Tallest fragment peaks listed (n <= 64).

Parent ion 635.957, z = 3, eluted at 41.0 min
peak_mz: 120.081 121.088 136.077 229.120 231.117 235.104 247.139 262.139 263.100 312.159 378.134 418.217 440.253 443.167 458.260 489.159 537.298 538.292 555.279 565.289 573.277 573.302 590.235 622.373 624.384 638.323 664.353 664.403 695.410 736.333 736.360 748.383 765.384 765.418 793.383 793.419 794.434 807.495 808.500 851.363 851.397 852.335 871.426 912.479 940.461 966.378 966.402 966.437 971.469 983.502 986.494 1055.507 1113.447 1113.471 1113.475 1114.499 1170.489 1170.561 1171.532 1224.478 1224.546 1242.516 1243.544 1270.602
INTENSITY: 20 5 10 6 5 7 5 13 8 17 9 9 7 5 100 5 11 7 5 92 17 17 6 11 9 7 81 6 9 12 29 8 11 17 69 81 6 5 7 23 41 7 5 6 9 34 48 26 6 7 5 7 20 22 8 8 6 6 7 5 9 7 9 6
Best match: RGFGFVEFDDYDPVDK
Confidence: 99%
Modified residues: none | Formula: C88H120N20O28 | Theoretical neutral mass: 1904.8581 Da | Matched intensity: 46% | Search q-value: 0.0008 | Stretches of unproven order: R1-G4, P13-V14, D15-K16
What each peak is: 262.139 -> y2; 458.260 -> y4; 573.277 -> y5; 736.360 -> y6; 851.363 -> y7; 966.402 -> y8; 1113.475 -> y9; 1242.516 -> y10; 418.217 -> b4; 565.289 -> b5; 664.353 -> b6; 940.461 -> b8; 1055.507 -> b9; 440.253 -> y4-H2O; 555.279 -> y5-H2O; 229.120 -> int VE; 263.100 -> int FD; 120.081 -> imm F; 136.077 -> imm Y

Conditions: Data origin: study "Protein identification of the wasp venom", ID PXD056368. The sample: organism: Vespa mandarinia; material: venom sac (female wasp); extract: acetone-precipitated protein, SDS-PAGE in-gel tryptic digest. The proteins were cleaved with trypsin. Measurements were performed with TripleTOF 5600+ as the instrument.